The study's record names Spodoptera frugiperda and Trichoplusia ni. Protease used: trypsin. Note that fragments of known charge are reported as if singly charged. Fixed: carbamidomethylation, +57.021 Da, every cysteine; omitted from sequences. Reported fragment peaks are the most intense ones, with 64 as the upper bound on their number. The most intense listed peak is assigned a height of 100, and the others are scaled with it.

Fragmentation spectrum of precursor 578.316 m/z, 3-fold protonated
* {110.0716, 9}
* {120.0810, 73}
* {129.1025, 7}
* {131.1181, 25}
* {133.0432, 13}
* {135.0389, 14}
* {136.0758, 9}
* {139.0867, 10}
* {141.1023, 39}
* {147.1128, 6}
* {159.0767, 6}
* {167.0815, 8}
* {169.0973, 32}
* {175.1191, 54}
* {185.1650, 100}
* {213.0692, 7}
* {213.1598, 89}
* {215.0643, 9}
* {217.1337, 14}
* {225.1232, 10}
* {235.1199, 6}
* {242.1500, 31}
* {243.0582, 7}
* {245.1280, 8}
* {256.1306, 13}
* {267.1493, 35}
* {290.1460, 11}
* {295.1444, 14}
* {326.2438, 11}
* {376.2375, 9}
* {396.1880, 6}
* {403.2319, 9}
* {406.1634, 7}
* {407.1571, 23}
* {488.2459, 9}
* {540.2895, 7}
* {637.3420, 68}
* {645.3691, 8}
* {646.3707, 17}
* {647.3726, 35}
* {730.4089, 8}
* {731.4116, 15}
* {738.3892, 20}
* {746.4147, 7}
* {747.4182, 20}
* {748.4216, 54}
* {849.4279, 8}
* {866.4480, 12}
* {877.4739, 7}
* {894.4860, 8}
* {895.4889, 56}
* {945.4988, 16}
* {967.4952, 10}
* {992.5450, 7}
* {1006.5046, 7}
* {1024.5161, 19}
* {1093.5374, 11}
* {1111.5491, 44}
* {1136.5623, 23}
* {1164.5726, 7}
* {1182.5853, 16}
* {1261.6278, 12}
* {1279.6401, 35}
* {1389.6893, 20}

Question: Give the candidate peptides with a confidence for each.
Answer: LVLQPASGTQTPHLDR (99%)

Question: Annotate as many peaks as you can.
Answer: 110.0716 [imm. H], 141.1023 [int(PA-CO)], 159.0767 [int(AS)], 169.0973 [int(PA)], 175.1191 [y1], 185.1650 [a2], 213.1598 [b2], 235.1199 [int(PH)], 242.1500 [int(LQ)], 256.1306 [int(PAS)], 290.1460 [y2], 326.2438 [b3], 403.2319 [y3], 540.2895 [y4], 637.3420 [y5], 738.3892 [y6], 849.4279 [y7-NH3], 866.4480 [y7], 967.4952 [y8], 1006.5046 [y9-H2O], 1024.5161 [y9], 1093.5374 [y10-H2O], 1111.5491 [y10], 1164.5726 [y11-H2O], 1182.5853 [y11], 1261.6278 [y12-H2O], 1279.6401 [y12], 1389.6893 [y13-H2O]

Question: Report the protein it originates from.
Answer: Protein FAM117B isoform X1 (LOC118268727, A0A9R0EY16, Spodoptera frugiperda), residues 191 to 206; it is shared, with other genes numbering 1.

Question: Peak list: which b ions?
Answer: b2 and b3.